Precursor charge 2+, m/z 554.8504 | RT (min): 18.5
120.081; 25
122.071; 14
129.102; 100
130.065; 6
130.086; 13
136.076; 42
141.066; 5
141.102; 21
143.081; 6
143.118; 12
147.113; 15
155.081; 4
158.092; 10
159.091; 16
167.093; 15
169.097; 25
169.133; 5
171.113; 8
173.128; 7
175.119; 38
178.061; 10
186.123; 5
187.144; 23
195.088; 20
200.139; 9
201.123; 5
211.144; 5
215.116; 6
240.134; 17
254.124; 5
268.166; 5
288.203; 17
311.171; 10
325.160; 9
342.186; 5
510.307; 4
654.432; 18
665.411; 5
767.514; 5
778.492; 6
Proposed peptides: {"AGGRIPLIVGR": "99%"}
Elemental formula: C49H89N17O12; Intensity explained: 18%; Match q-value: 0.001; Observed mass: 1107.686 Da; Order not fixed by the main ion series: A1-R4, P6-L7, V9-G10
Fragment ions: 158.092 -> a3, 175.119 -> y1, 215.116 -> y2-NH3, 325.160 -> b4-NH3, 342.186 -> b4, 654.432 -> y6, 665.411 -> b7, 767.514 -> y7, 778.492 -> b8

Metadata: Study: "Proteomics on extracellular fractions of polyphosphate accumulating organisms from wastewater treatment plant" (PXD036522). Sample conditions: organism: polyphosphate accumulating organism enrichment (Ca. Accumulibacter, Dechloromonas); material: extracellular polymeric substances of enrichment biomass; treatment: 13C-acetate labelling; medium: mineral medium with acetate and yeast extract; setting: anaerobic-aerobic sequencing batch reactor, end of aerobic phase; extract: alkaline EPS extraction (0.1 M NaOH, 80 °C). Protease for the digest: trypsin. For these measurements the instrument was Q Exactive and fragmentation was done by HCD.